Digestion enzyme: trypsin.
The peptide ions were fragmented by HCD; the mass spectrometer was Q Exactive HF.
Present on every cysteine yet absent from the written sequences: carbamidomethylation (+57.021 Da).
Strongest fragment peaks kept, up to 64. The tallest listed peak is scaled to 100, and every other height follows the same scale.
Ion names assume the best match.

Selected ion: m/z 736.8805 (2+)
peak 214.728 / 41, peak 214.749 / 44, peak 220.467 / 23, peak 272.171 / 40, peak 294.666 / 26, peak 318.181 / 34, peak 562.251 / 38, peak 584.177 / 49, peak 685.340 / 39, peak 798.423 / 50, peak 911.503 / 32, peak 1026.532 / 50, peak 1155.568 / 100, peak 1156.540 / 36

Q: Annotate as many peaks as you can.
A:
| m/z | ion |
|---|---|
| 272.171 | y2 |
| 685.340 | y6 |
| 798.423 | y7 |
| 911.503 | y8 |
| 1026.532 | y9 |
| 1155.568 | y10 |
| 318.181 | b2 |
| 562.251 | b4 |

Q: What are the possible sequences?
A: FK[+42.0106]EDLLNNGQPR (highly likely, 90%); [+42.0106]-FKEDLLNNGQPR (less likely, 5%)
The peaks do not settle the modification site.

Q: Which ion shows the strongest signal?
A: You are looking at y10 at m/z 1155.568, which corresponds to the last 10 residues (EDLLNNGQPR), charge 1+.